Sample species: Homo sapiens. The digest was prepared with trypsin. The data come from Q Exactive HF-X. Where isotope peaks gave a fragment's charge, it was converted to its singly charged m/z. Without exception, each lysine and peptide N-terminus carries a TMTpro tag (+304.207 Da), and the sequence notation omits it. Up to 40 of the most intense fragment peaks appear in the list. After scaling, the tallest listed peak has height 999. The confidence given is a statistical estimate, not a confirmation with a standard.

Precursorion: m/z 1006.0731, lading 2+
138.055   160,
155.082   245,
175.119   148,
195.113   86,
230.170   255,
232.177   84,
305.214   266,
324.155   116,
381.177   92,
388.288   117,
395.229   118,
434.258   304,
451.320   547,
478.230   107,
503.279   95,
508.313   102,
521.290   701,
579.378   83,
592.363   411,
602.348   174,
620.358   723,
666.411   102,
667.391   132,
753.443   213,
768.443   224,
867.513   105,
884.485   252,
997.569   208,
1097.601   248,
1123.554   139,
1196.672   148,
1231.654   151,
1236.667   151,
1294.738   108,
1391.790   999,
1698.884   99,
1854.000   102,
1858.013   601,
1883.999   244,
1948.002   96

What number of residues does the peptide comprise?
13 residues in total.

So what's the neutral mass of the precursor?
The expression (m/z − 1.00728) × 2 evaluates to 2010.132 Da.

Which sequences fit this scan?
ESVPPSIIMSSQK
Assignment confidence: firm

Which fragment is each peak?
* 195.113 = internal PP
* 305.214 = tag ion
* 395.229 = internal PPSI
* 434.258 = b(1)
* 451.320 = y(1)
* 503.279 = b(2)-H2O
* 508.313 = internal PPSII
* 521.290 = b(2)
* 579.378 = y(2)
* 592.363 = a(3)
* 602.348 = b(3)-H2O
* 620.358 = b(3)
* 666.411 = y(3)
* 753.443 = y(4)
* 884.485 = y(5)
* 997.569 = y(6)
* 1294.738 = y(9)
* 1391.790 = y(10)